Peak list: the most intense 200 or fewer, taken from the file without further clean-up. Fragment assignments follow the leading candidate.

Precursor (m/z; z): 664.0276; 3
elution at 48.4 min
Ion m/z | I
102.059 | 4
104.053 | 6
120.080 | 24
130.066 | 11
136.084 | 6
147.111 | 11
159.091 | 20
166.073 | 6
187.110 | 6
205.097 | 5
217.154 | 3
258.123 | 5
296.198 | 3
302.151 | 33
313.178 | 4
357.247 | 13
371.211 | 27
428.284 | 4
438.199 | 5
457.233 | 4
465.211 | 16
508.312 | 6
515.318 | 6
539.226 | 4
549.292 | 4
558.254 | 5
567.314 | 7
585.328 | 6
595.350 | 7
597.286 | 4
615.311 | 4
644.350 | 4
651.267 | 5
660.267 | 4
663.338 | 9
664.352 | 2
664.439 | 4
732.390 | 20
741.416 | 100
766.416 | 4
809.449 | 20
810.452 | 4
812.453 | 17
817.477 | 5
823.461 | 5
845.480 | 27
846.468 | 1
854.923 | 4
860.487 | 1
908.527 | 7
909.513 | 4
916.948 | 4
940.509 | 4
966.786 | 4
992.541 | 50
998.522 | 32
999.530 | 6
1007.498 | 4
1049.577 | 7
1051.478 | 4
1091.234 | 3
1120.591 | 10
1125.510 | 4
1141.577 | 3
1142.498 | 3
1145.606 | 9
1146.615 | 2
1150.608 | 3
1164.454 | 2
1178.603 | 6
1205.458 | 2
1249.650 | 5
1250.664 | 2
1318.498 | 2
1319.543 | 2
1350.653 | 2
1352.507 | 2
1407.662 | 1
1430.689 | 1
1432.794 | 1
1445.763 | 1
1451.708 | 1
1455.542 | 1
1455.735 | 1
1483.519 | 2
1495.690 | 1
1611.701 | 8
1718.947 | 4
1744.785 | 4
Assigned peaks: [(741.416, "y7"), (992.541, "b8"), (998.522, "y9"), (371.211, "y7^2"), (845.480, "b7"), (120.080, "Imm-F"), (159.091, "Imm-W"), (732.390, "b6"), (809.449, "y14^2"), (812.453, "y8"), (357.247, "y3"), (147.111, "y1"), (1145.606, "y10"), (567.314, "b5-H2O"), (515.318, "y5"), (1178.603, "b9"), (999.530, "y9 M+1"), (585.328, "b5"), (1249.650, "b10"), (817.477, "a7"), (258.123, "WA internal"), (644.350, "y6"), (428.284, "y4"), (1250.664, "b10 M+1"), (1146.615, "y10 M+1")]
Hits: {"KEDLVFIFWAPESAPLK": "near certain, 99%"}
PTMs: none; Elemental formula: C97H144N20O25; Monoisotopic mass: 1989.0612 Da; Error: -0.1 ppm; Matched intensity: 60%; Cleavages seen: 12 of 16; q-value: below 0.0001; Order not fixed by the main ion series: K1-D3, L4-V5, P15-L16

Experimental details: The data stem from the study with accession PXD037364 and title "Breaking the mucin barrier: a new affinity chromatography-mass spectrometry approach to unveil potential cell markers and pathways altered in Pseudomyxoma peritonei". The study's record names Homo sapiens and Trypanosoma cruzi cruzi. The proteins had been digested by trypsin. Run on TripleTOF 6600.